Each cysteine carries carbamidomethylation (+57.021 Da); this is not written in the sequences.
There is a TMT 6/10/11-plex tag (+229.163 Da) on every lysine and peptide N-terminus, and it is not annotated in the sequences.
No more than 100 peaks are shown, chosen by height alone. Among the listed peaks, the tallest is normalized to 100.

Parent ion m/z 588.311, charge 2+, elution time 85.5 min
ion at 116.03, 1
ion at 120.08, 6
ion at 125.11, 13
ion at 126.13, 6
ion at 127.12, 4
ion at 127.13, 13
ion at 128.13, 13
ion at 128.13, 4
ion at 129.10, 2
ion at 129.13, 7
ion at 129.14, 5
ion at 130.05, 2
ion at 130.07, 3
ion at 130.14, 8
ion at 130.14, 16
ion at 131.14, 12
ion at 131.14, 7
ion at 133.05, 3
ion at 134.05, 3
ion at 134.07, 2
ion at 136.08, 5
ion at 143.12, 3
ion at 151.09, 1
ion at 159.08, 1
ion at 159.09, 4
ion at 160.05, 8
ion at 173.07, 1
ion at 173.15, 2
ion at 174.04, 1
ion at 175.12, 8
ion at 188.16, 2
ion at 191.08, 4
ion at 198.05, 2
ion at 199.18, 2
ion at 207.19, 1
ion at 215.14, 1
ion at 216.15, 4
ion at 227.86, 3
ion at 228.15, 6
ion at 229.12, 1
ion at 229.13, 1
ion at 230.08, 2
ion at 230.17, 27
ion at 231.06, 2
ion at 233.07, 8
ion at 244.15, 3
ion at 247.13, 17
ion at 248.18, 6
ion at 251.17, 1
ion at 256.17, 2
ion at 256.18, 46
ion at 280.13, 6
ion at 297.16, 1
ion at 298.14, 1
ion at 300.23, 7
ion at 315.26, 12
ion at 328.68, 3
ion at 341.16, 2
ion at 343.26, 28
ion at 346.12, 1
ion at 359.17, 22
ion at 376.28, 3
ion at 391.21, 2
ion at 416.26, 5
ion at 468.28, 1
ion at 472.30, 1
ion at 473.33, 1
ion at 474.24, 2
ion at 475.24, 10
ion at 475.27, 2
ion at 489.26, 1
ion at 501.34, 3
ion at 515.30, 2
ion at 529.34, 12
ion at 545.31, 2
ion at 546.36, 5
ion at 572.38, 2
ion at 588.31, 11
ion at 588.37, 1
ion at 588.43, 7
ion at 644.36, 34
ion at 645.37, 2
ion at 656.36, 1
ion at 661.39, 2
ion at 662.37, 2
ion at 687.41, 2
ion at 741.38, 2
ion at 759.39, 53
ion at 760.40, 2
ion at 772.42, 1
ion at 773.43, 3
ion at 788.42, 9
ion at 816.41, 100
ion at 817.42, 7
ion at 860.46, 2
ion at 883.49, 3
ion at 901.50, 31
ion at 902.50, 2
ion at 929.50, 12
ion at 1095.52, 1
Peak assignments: y1 at 134.05 | y2 at 247.13 | b1 at 343.26 | b2 at 529.34 | b3 at 644.36 | b4 at 759.39 | b5 at 816.41 | b6 at 929.50 | y1-H2O at 116.03 | y2-H2O at 229.12 | b4-H2O at 741.38 | a1 at 315.26 | a2 at 501.34 | a5 at 788.42 | a6 at 901.50 | prec++ at 588.31 | internal DD at 231.06 | imm. W at 159.09 | whole tag at 230.17 | tag reporter at 126.13 | tag reporter at 127.12 | tag reporter at 127.13 | tag reporter at 128.13 | tag reporter at 128.13 | tag reporter at 129.13 | tag reporter at 129.14 | tag reporter at 130.14 | tag reporter at 130.14 | tag reporter at 131.14 | tag reporter at 131.14 | b3 M+1 at 645.37 | b4 M+1 at 760.40 | b5 M+1 at 817.42 | a6 M+1 at 902.50
Likeliest peptide: LWDDGIID 99%
Modifications: only the fixed ones
Formula: C51[13C]4H83N10[15N]O17
Calculated mass: 1174.6073 Da
Matched intensity: 64%
Backbone bonds with an ion: 7 of 7
Protein match: Probable methylcrotonoyl-CoA carboxylase beta chain, mitochondrial (Mccc2, Q9V9A7)
Location: 541-548
Species: Drosophila melanogaster
Measured neutral mass: 1174.607 Da
Cleavage: one end was not made by the enzyme

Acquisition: Species: Drosophila melanogaster. Recorded for this sample: extract: iPOND streptavidin pull-down of EdU-labelled nascent chromatin; multiplexed conditions: EdU pulse and thymidine chase replicates. For digestion, trypsin was used. Which fragmentation method? HCD.